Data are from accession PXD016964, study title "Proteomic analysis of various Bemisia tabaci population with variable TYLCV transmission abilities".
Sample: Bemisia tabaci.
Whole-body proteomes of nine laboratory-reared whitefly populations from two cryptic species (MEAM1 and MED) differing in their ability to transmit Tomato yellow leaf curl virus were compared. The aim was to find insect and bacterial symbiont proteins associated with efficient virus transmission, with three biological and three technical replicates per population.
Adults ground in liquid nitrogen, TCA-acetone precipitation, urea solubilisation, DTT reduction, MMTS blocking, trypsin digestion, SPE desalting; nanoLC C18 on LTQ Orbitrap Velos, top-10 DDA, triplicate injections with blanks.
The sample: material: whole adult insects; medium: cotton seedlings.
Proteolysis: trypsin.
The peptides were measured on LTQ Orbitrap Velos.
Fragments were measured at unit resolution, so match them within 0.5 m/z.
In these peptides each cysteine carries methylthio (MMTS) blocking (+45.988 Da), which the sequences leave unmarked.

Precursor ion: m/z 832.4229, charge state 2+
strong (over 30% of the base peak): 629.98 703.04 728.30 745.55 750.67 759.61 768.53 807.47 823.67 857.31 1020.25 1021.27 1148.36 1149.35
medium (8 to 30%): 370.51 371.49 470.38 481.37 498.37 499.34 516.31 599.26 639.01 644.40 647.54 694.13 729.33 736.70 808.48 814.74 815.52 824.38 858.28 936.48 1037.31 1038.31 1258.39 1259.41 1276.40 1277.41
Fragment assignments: y4 at 516.31 | y5 +K at 644.40 | y6 +Y at 807.47 | y7 +E at 936.48 | b4 at 470.38 | b5 +E at 599.26 | b6 +E at 728.30 | b7 +E at 857.31 | b8 +Y at 1020.25 | b9 +K at 1148.36 | b11 2+ +QQ at 703.04 | b12 2+ +I at 759.61 | precursor-H2O 2+ at 823.67 | precursor-NH3 2+ at 824.38 | b6 M+1 at 729.33 | y6 M+1 at 808.48 | b7 M+1 at 858.28 | b8 M+1 at 1021.27 | b9 M+1 at 1149.35
Putative IDs:
* ANQREEEYKQQIK 0.99
Mods: none
Calculated monoisotopic mass: 1662.8325 Da
Intensity explained: 61%
Bonds covered: 8 of 12
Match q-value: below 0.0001
Order not shown by the fragments: A1-R4